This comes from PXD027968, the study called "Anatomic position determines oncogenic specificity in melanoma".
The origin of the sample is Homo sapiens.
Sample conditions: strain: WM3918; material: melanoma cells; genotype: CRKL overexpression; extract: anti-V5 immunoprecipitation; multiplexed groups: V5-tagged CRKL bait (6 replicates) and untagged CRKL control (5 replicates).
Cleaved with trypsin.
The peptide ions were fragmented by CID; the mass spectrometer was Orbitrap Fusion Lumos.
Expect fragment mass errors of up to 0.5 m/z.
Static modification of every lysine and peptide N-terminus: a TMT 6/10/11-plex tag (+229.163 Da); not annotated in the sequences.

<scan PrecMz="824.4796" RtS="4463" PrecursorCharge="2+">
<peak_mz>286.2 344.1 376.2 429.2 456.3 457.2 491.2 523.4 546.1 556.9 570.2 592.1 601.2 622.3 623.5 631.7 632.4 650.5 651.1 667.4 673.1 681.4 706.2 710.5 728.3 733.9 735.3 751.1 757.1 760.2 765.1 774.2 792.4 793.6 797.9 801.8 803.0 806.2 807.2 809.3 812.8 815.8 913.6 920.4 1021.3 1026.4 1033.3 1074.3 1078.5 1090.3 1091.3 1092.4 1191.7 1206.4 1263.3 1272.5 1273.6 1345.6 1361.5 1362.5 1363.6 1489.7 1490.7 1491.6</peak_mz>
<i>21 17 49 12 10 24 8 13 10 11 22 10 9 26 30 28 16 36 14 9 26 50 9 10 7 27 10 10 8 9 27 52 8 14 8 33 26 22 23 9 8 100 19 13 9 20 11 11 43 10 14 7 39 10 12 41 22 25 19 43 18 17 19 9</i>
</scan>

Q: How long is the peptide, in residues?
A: A total of 11 residues.

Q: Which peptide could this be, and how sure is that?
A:
- NILGTNAIMDK: very strong, 99%

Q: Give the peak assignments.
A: 815.8 precursor-H2O²⁺; 376.2 y1; 1078.5 y8; 1272.5 b10; 1191.7 y9; 622.3 y3; 457.2 b2; 806.2 y5; 1273.6 b10 13C; 570.2 b3; 1026.4 b8; 344.1 b1; 920.4 y6; 429.2 a2; 735.3 y4; 1021.3 y7; 491.2 y2; 728.3 b5

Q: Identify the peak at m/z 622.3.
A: m/z 622.3 = y3; the last 3 residues (MDK), charge 1+.

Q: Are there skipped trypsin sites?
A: None present.

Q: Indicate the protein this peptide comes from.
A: Heterogeneous nuclear ribonucleoprotein U-like protein 1 (HNRNPUL1, Q9BUJ2), residues 451 to 461.

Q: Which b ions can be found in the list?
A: b1, b2, b3, b5, b8 and b10.